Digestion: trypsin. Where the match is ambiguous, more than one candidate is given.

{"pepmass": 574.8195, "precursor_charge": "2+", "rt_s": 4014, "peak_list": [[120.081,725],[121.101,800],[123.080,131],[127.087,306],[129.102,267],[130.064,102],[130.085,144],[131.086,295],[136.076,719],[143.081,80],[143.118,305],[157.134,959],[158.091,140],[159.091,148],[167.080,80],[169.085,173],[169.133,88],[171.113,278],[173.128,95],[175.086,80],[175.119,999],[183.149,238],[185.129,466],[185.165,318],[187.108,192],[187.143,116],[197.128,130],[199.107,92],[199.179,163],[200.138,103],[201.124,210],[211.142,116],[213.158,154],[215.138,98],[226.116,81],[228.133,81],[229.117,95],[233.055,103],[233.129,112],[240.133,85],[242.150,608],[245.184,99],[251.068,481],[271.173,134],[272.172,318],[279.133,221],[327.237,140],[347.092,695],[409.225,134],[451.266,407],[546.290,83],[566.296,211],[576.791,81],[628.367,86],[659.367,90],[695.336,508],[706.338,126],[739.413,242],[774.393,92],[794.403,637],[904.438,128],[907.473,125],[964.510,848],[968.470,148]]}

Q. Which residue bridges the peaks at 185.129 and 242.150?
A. Taking the difference yields 57.021, in agreement with glycine (G), residue mass 57.021.

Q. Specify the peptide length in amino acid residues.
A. It contains 10 residues.

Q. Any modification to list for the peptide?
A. No modifications to list.

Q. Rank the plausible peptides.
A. ALGLVEDYIR (confidence 99%)

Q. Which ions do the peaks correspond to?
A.
136.076: Y immonium
143.118: internal-LG-CO
157.134: a2
158.091: y1-NH3
171.113: internal-LG
175.119: y1
185.129: b2
185.165: internal-LV-CO
201.124: internal-VE-CO
213.158: internal-LV
229.117: internal-VE
242.150: b3
271.173: y2-NH3
451.266: y3
566.296: y4
695.336: y5
794.403: y6
964.510: y8

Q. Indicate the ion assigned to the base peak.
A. m/z 175.119 is y1: the last residue (R), charge 1+.

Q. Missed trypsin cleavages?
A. No missed sites.

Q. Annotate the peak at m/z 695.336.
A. That peak, m/z 695.336, is y5: the last 5 residues (EDYIR), charge 1+.